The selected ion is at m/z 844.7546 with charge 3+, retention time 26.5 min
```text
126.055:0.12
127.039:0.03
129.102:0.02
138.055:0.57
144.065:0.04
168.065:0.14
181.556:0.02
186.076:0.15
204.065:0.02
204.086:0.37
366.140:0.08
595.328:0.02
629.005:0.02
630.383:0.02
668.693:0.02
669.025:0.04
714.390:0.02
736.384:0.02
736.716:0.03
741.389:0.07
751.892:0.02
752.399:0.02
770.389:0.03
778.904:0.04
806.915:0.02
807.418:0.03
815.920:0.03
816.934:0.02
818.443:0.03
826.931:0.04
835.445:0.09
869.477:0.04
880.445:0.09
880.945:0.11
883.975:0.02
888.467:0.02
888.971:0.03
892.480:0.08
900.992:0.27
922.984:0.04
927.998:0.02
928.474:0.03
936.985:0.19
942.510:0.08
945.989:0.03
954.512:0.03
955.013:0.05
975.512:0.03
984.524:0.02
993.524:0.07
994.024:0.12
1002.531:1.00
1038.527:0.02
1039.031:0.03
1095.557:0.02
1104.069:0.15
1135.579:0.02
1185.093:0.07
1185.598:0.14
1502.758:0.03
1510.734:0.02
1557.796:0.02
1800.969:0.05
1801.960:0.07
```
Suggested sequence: LDRNLEKN[Glycan:HexNAc2Hex2]STKQEIL as its M+1 isotope, 90%
PTMs: an N-glycan of composition HexNAc2Hex2 on N8; Cleavages seen: 7 of 14; From protein: Prosaposin (PSAP, P07602); Location: 419-433; Species: Homo sapiens
Fragment assignments: [(138.06, "HexNAc fragment oxonium"), (144.07, "HexNAc fragment oxonium"), (168.07, "HexNAc-2H2O oxonium"), (186.08, "HexNAc-H2O oxonium"), (204.09, "HexNAc oxonium"), (366.14, "HexHexNAc oxonium"), (595.33, "y10²⁺"), (630.38, "y5"), (668.69, "Y1³⁺"), (669.03, "Y1³⁺ 13C"), (714.39, "b12²⁺"), (736.38, "Y2³⁺"), (736.72, "Y2³⁺ 13C"), (741.39, "b6"), (770.39, "b13-NH3²⁺"), (778.90, "b13²⁺"), (826.93, "b14-NH3²⁺"), (835.45, "b14²⁺"), (869.48, "b7"), (900.99, "Y0²⁺"), (1002.53, "Y1²⁺"), (1104.07, "Y2²⁺"), (1185.09, "Y3²⁺"), (1185.60, "Y3²⁺ 13C"), (1800.97, "Y0"), (1801.96, "Y0 13C")]

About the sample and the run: This one is from Homo sapiens. The protease used was chymotrypsin. Spectra were acquired by HCD fragmentation; the instrument was Orbitrap Eclipse.